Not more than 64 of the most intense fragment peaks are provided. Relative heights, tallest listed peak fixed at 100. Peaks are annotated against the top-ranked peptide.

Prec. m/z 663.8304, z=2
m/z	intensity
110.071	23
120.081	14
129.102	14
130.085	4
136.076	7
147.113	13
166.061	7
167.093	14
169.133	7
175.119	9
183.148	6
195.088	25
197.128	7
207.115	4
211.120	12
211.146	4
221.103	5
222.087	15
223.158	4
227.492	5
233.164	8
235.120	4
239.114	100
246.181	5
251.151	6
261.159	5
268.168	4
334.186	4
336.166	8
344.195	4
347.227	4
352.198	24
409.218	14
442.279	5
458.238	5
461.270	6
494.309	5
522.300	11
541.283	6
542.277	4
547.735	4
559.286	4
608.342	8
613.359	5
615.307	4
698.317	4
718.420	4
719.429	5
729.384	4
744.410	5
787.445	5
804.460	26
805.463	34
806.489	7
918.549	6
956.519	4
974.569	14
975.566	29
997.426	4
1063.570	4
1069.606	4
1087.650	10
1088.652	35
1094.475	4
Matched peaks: 147.113 is y1, 261.159 is b2, 129.102 is y1-H2O, 130.085 is y1-NH3, 233.164 is a2, 120.081 is immonium F
Leading candidate: IFFIQAC[Carbamidomethyl]QGDK
Confidence in the match: uncertain
Could also be: KDM[Oxidation]TLAEEFVK (outside chance)
Another sequence also explains some of the peaks.
Apparently also in the isolation window: THLGLPVFNTVK [z=2] - 239.114 is b2, 246.181 is y2, 347.227 is y3, 352.198 is b3, 409.218 is b4, 461.270 is y4, 522.300 is b5, 608.342 is y5, 718.420 is b7, 804.460 is y7, 974.569 is y9, 1087.650 is y10

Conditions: The sample derives from Bos taurus. Experimental condition: strain: Holstein; material: rumen epithelium. Enzyme: trypsin. Acquired on Q Exactive HF with HCD.